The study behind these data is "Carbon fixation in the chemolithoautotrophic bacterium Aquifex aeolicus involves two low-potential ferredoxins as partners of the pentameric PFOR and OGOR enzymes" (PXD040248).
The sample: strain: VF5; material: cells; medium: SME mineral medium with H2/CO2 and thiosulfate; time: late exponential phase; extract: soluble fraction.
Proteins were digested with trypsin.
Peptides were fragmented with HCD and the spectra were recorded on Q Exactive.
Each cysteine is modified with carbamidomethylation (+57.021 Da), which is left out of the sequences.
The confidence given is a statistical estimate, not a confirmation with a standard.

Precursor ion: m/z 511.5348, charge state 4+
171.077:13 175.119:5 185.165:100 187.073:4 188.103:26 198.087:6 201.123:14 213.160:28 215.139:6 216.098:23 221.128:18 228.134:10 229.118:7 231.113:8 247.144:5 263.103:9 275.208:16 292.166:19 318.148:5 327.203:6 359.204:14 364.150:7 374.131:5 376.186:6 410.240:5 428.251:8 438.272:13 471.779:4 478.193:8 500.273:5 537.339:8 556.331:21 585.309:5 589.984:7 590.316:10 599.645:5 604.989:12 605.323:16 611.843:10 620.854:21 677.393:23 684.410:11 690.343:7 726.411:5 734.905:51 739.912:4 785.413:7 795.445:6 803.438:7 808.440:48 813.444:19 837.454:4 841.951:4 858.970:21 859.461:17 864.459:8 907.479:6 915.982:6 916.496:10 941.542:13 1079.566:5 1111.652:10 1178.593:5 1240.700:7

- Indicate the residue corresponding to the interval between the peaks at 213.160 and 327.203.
  Peak-to-peak difference 114.043; matches asparagine (N), residue mass 114.043.

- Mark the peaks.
  * 185.165 = a2
* 187.073 = internal-EG
* 188.103 = internal-NT-CO
* 198.087 = internal-NT-H2O
* 201.123 = internal-DL-CO
* 213.160 = b2
* 216.098 = internal-NT
* 228.134 = internal-IN
* 229.118 = internal-DL
* 247.144 = internal-FV
* 263.103 = internal-FD
* 275.208 = y2
* 292.166 = internal-YK
* 327.203 = b3
* 364.150 = internal-TFD
* 376.186 = internal-FDL
* 410.240 = b4-H2O
* 428.251 = b4
* 438.272 = y3
* 478.193 = internal-NTFD
* 537.339 = y4
* 556.331 = y9++
* 611.843 = y10-H2O++
* 620.854 = y10++
* 677.393 = y11++
* 684.410 = y5
* 690.343 = b6
* 734.905 = y12++
* 785.413 = b7-H2O
* 795.445 = y6-H2O
* 803.438 = b7
* 808.440 = y13++
* 813.444 = y6
* 858.970 = y14++
* 907.479 = y15-NH3++
* 915.982 = y15++
* 941.542 = y7
* 1111.652 = y9
* 1240.700 = y10

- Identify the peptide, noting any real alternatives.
  VINTFDLEGLKEFVYKK (prob. 99%)